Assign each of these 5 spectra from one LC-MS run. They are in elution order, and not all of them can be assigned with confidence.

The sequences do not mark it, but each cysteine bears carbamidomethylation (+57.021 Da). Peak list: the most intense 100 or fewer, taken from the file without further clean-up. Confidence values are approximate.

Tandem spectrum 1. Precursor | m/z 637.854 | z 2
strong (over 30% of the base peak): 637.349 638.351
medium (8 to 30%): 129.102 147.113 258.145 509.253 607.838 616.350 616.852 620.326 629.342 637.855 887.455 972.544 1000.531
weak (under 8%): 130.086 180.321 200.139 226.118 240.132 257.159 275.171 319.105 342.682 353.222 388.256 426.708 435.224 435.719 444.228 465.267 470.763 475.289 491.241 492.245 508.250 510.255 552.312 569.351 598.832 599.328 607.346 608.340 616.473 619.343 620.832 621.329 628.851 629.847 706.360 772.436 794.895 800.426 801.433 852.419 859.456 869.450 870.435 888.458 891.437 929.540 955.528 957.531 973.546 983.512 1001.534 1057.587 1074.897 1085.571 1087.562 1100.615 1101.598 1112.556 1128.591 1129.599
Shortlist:
* QRLK[Carbamyl]CASLQK, probability 0.60
* [Carbamyl]-QRLKCASLQK, probability 0.30
Neutral mass: 1273.693 Da
Matched peaks (best match):
ion	m/z
y1-H2O	129.102
y1-NH3	130.086
y1	147.113
y2-H2O	257.159
y2-NH3	258.145
y2	275.171
internal-CAS	319.105
y3	388.256
b7-H2O 2+	435.224
b7-NH3 2+	435.719
b7 2+	444.228
y4	475.289
b4	569.351
precursor-H2O 2+	628.851
precursor-NH3 2+	629.342
precursor-NH3 2+ isotope	629.847
precursor 2+	637.855
y6	706.360
b6	800.426
b6 isotope	801.433
a7	859.456
b7-H2O	869.450
b7-NH3	870.435
b7	887.455
b7 isotope	888.458
a8	972.544
a8 isotope	973.546
b8-NH3	983.512
b8	1000.531
b8 isotope	1001.534
b9	1128.591
b9 isotope	1129.599

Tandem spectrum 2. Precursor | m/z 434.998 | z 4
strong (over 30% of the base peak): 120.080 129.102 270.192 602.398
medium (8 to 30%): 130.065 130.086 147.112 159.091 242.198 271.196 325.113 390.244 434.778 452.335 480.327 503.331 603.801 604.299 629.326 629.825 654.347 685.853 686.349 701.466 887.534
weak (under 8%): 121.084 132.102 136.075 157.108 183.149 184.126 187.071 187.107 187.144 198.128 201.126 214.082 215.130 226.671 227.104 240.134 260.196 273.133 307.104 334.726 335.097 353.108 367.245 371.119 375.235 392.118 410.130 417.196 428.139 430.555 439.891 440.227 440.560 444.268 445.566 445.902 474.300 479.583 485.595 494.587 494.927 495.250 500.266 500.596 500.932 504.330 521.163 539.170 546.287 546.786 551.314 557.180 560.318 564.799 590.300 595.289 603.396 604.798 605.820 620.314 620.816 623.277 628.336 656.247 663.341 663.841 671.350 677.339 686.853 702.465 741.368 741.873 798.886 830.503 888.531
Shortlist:
* RIPIED[Dehydrated]GSGEVVLSRK, probability 0.45
* RIPIEDGS[Dehydrated]GEVVLSRK, probability 0.40
* RIPIE[Dehydrated]DGSGEVVLSRK, probability 0.05
Neutral mass: 1735.963 Da
Matched peaks (best match):
ion	m/z
y1-H2O	129.102
y1-NH3	130.086
y1	147.112
b3 2+	184.126
internal-GE	187.071
a2	242.198
b2	270.192
b2 isotope	271.196
b3	367.245
internal-ED[Dehydrated]GS	371.119
y3	390.244
y8 2+	444.268
a4	452.335
b4	480.327
y4	503.331
y4 isotope	504.330
y11 2+	564.799
y5	602.398
y5 isotope	603.396
y12-H2O 2+	620.314
y12-H2O 2+ isotope	620.816
y12 2+	629.326
y12 2+ isotope	629.825
y6	701.466
y6 isotope	702.465
y7	830.503
y8	887.534
y8 isotope	888.531

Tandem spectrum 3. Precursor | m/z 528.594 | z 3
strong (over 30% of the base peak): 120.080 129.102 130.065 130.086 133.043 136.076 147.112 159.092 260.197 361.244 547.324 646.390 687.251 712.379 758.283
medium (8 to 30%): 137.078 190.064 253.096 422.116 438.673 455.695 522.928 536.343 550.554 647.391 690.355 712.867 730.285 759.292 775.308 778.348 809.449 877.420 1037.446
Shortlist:
* CGTDRNAYVWTLK, probability 0.99
Monoisotopic mass: 1582.7562 Da
Share of listed intensity explained: 68%
Neutral mass: 1582.760 Da
Order taken from the database: C1-A7
Matched peaks:
ion	m/z
y1-H2O	129.102
y1-NH3	130.086
a1	133.043
immonium Y	136.076
immonium Y isotope	137.078
y1	147.112
immonium W	159.092
a2	190.064
y2	260.197
y3	361.244
y4	547.324
y5	646.390
y5 isotope	647.391
b6-NH3	687.251
b7-NH3	758.283
b7-NH3 isotope	759.292
b7	775.308
y6	809.449
b9	1037.446

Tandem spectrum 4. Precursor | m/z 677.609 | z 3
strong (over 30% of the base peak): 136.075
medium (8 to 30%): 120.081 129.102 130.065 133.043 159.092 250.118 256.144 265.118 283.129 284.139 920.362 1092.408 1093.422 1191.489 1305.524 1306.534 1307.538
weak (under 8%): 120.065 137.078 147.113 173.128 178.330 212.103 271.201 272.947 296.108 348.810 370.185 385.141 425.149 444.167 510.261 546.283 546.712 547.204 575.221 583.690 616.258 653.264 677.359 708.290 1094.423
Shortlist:
* NYCRNPDGDVGGPWCYT, probability 0.90
Monoisotopic mass: 2029.8047 Da
Share of listed intensity explained: 68%
Neutral mass: 2029.805 Da
Order taken from the database: N1-N5, P6-D7, G8-D9, P13-C15
Matched peaks:
ion	m/z
y1	120.065
immonium C(cam)	133.043
immonium Y	136.075
immonium Y isotope	137.078
immonium W	159.092
internal-NP	212.103
a2	250.118
internal-PW-CO	256.144
y2-H2O	265.118
y2	283.129
internal-PW	284.139
y3-H2O	425.149
internal-PWC	444.167
b9 2+	546.712
b12 2+	653.264
b5	708.290
b7	920.362
b9	1092.408
b10	1191.489
b12	1305.524
b12 isotope	1306.534
b12 2nd isotope	1307.538

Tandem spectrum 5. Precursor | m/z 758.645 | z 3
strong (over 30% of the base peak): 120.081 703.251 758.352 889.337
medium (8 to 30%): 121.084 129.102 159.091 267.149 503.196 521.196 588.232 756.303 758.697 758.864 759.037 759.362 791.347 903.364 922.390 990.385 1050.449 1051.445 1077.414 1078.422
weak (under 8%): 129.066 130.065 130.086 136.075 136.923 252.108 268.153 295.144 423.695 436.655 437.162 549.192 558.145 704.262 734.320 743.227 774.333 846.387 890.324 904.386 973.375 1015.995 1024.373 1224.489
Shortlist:
* FFTSHNGMQFSTWDN[Ammonia-loss]DNDK, probability 0.35
* FFTSHNGMQFSTWDNDN[Ammonia-loss]DK, probability 0.35
Neutral mass: 2272.913 Da
Matched peaks (best match):
ion	m/z
immonium F	120.081
immonium F isotope	121.084
y1-H2O	129.102
y1-NH3	130.086
immonium W	159.091
internal-HN	252.108
a2	267.149
a2 isotope	268.153
b2	295.144
y7-NH3 2+	436.655
y5	588.232
y6	703.251
b6	734.320
b7-NH3	774.333
b7	791.347
y7	889.337
b8-H2O	904.386
b8	922.390
y8	990.385
b9	1050.449
b9 isotope	1051.445
y9	1077.414
y9 isotope	1078.422
y10	1224.489

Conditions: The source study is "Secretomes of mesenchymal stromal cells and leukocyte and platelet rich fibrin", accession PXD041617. Organism: Homo sapiens. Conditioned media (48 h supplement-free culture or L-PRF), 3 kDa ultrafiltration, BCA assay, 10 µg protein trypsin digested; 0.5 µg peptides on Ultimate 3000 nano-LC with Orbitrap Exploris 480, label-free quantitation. Conditions of this sample: material: L-PRF conditioned medium; extract: conditioned medium, 3 kDa ultrafiltration. The digestion used trypsin. Fragmentation mode: HCD.